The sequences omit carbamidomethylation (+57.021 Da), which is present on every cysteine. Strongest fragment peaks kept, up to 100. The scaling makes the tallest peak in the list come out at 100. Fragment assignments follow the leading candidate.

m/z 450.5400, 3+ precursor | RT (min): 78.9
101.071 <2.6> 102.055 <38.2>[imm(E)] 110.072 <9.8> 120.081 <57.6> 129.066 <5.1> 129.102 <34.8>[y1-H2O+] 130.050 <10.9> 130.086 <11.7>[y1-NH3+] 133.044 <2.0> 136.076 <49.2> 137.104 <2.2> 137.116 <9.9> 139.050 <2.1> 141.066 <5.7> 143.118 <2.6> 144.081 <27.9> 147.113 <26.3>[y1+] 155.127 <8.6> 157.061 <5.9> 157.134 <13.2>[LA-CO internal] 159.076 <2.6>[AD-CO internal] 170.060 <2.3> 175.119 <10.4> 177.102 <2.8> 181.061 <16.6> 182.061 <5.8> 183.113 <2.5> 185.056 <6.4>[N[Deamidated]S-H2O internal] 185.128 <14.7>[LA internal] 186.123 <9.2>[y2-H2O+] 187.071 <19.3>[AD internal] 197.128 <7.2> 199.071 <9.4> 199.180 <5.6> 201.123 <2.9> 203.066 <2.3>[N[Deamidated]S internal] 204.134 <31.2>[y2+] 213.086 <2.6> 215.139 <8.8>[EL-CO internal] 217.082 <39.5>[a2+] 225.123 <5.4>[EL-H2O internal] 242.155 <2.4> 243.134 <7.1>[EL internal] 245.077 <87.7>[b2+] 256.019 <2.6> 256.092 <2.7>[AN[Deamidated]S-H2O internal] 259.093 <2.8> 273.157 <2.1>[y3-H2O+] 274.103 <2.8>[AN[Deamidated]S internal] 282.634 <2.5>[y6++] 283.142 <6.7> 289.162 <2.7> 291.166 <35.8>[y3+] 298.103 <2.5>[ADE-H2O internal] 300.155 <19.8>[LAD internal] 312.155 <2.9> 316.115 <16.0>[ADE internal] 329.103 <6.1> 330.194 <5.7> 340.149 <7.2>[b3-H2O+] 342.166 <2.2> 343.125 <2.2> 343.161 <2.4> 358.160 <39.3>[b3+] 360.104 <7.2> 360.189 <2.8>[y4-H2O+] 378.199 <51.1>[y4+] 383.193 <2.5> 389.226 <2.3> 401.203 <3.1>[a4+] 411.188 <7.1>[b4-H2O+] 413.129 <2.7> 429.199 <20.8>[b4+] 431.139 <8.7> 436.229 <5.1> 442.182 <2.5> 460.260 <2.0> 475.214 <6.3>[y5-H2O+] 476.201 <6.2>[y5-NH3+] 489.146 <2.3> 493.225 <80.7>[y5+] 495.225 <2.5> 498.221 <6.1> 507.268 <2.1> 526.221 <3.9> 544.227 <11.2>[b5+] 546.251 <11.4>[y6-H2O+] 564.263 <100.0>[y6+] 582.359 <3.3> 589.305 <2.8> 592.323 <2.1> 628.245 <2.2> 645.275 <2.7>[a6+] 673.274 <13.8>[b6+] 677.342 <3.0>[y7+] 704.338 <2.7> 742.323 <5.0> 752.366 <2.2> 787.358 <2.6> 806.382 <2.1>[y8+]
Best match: DELADEIAN[Deamidated]SSGK - high, 99%
Monoisotopic mass: 1348.5994 Da
Error: -0.9 ppm
Explained intensity: 68%
Neutral mass: 1348.598 Da
Order not shown by the fragments: D1-E2

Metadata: Source species: Homo sapiens. Sample conditions: material: formalin-fixed paraffin-embedded tumor tissue; clinical group: diffuse large B-cell lymphoma; mixed: patient tumor and super-SILAC cell line standard; extract: tryptic peptides, strong anion exchange fractionation. The digesting enzyme was trypsin. MS2 fragmentation method: HCD.